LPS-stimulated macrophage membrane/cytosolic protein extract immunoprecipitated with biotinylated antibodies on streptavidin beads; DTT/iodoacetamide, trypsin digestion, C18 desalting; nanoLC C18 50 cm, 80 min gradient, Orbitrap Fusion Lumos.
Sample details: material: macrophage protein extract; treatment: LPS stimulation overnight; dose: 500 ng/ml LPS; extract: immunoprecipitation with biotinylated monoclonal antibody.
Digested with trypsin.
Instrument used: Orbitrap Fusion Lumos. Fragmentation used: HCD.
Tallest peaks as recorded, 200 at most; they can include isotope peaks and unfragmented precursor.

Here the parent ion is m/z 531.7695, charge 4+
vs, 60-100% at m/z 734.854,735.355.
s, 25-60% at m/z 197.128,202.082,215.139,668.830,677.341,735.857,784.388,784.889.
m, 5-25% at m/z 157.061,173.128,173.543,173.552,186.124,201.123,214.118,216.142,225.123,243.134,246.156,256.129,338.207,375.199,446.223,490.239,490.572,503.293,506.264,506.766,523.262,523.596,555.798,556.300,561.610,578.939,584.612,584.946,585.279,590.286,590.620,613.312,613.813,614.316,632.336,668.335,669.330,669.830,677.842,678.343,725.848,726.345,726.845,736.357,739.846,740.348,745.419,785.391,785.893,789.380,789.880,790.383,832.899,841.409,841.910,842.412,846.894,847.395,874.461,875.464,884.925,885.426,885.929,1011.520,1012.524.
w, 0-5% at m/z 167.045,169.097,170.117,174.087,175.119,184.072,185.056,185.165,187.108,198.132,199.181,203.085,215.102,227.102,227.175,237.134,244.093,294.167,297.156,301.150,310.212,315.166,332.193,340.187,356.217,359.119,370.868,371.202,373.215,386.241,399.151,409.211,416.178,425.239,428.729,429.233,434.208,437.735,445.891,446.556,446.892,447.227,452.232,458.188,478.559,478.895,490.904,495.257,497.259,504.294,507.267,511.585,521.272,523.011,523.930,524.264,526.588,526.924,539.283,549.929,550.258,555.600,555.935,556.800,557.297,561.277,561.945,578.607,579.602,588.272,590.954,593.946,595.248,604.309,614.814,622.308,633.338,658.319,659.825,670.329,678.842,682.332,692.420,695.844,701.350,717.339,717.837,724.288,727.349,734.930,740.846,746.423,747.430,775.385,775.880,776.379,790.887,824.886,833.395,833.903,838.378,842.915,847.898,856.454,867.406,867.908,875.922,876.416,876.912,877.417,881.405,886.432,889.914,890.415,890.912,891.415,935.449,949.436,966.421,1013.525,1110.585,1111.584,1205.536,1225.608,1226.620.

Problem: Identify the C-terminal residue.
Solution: Arginine [R].

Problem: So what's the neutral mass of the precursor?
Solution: M = (m/z − 1.00728) × 4 = 2123.049 Da.

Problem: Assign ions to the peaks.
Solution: 175.119 y1 +R, 246.156 y2 +A, 375.199 y3 +E, 503.293 y4 +K, 632.336 y5 +E, 745.419 y6 +L, 373.215 y6^2, 874.461 y7 +E, 437.735 y7^2, 1011.520 y8 +H, 506.264 y8^2, 1110.585 y9 +V, 555.798 y9^2, 370.868 y9^3, 1225.608 y10 +D, 613.312 y10^2, 409.211 y10^3, 677.341 y11^2 +Q, 734.854 y12^2 +D, 490.239 y12^3, 784.388 y13^2 +V, 523.262 y13^3, 841.409 y14^2 +N, 561.277 y14^3, 884.925 y15^2 +S, 590.286 y15^3, 243.134 b2 +EL, 356.217 b3 +L, 856.454 y7-H2O, 428.729 y7-H2O^2, 497.259 y8-H2O^2, 604.309 y10-H2O^2, 668.335 y11-H2O^2, 668.830 y11-NH3^2, 725.848 y12-H2O^2, 726.345 y12-NH3^2, 775.385 y13-H2O^2, 775.880 y13-NH3^2, 832.899 y14-NH3^2, 875.922 y15-H2O^2, 876.416 y15-NH3^2, 225.123 b2-H2O, 338.207 b3-H2O, 425.239 b4-H2O, 539.283 b5-H2O, 215.139 a2, 173.128 internal LS-CO, 174.087 internal SN-CO, 184.072 internal SN-H2O, 186.124 internal NV-CO, 187.108 internal VD-CO, 199.181 internal LL-CO, 201.123 internal LS, 202.082 internal SN, 214.118 internal NV, 215.102 internal VD, 227.175 internal LL, 237.134 internal VH, 244.093 internal DQ, 297.156 internal LSN-H2O, 301.150 internal SNV, 315.166 internal LSN, 359.119 internal DQD, 416.178 internal SNVD, 458.188 internal VDQD, 203.085 internal SN isotope, 216.142 a2 isotope, 371.202 y9^3 isotope, 429.233 y7-H2O^2 isotope, 490.572 y12^3 isotope, 490.904 y12^3 2nd isotope, 504.294 y4 isotope, 506.766 y8^2 isotope, 507.267 y8^2 2nd isotope, 523.596 y13^3 isotope, 523.930 y13^3 2nd isotope, 524.264 y13^3 3rd isotope, 556.300 y9^2 isotope, 556.800 y9^2 2nd isotope, 557.297 y9^2 3rd isotope, 561.610 y14^3 isotope, 561.945 y14^3 2nd isotope, 590.620 y15^3 isotope, 590.954 y15^3 2nd isotope, 613.813 y10^2 isotope, 614.316 y10^2 2nd isotope, 614.814 y10^2 3rd isotope, 633.338 y5 isotope, 669.330 y11-NH3^2 isotope, 669.830 y11-NH3^2 2nd isotope, 670.329 y11-NH3^2 3rd isotope, 677.842 y11^2 isotope, 678.343 y11^2 2nd isotope, 678.842 y11^2 3rd isotope, 726.845 y12-NH3^2 isotope, 727.349 y12-NH3^2 2nd isotope, 735.355 y12^2 isotope, 735.857 y12^2 2nd isotope, 736.357 y12^2 3rd isotope, 746.423 y6 isotope, 747.430 y6 2nd isotope, 776.379 y13-NH3^2 isotope, 784.889 y13^2 isotope, 785.391 y13^2 2nd isotope, 785.893 y13^2 3rd isotope, 833.395 y14-NH3^2 isotope, 833.903 y14-NH3^2 2nd isotope, 841.910 y14^2 isotope, 842.412 y14^2 2nd isotope, 842.915 y14^2 3rd isotope, 875.464 y7 isotope, 876.912 y15-NH3^2 isotope, 877.417 y15-NH3^2 2nd isotope, 885.426 y15^2 isotope, 885.929 y15^2 2nd isotope, 886.432 y15^2 3rd isotope, 1012.524 y8 isotope, 1013.525 y8 2nd isotope, 1111.584 y9 isotope, 1226.620 y10 isotope

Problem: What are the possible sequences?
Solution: ELLSNVDQDVHELEKEAR
Match probability: 99%